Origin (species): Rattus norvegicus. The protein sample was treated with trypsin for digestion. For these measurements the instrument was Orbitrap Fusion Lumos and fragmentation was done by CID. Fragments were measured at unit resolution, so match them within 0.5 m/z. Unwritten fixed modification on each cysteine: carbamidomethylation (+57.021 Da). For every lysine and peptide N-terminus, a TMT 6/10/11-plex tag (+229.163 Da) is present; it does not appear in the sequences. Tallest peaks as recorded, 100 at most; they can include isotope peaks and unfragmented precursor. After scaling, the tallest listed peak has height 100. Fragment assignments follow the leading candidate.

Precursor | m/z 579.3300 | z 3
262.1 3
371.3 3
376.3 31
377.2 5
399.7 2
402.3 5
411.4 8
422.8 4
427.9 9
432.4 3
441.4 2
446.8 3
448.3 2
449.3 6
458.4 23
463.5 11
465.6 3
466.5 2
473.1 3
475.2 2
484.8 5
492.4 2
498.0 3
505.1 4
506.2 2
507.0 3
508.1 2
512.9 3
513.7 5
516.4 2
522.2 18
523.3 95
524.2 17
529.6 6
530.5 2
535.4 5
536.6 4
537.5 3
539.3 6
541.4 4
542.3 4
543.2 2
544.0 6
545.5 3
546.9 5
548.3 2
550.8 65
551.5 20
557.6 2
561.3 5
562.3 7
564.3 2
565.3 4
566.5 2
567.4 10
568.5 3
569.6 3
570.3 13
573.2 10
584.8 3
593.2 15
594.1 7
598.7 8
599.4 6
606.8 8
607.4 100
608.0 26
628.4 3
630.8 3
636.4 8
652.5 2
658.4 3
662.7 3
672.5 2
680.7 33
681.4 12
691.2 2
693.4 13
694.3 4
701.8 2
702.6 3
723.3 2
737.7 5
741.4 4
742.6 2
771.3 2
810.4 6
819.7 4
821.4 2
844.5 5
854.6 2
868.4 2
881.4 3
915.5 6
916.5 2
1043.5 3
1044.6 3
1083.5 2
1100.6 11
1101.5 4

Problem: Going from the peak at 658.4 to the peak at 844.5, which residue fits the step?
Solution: Gap 186.1: tryptophan (W), residue mass 186.1.

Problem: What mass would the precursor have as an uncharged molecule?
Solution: 1734.968 Da, the result of (m/z minus 1.00728) times 3.

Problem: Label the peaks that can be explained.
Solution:
y1+ +K	376.3
y2+ +F	523.3
y3+ +I	636.4
y4+ +G	693.4
y5+ +Q	821.4
y5++	411.4
y6++ +A	446.8
b4+	658.4
b5+ +W	844.5
b6+ +A	915.5
b6++	458.4
b7+ +Q	1043.5
b7++	522.2
b8+ +G	1100.6
b8++	550.8
b9++ +I	607.4
b10++ +F	680.7
precursor-H2O+++	573.2
y1+ iso1	377.2
y2+ iso1	524.2
y4+ iso1	694.3
b6+ iso1	916.5
b8+ iso1	1101.5

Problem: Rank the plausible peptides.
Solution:
  VAEEWAQGIFK (confidence 99%)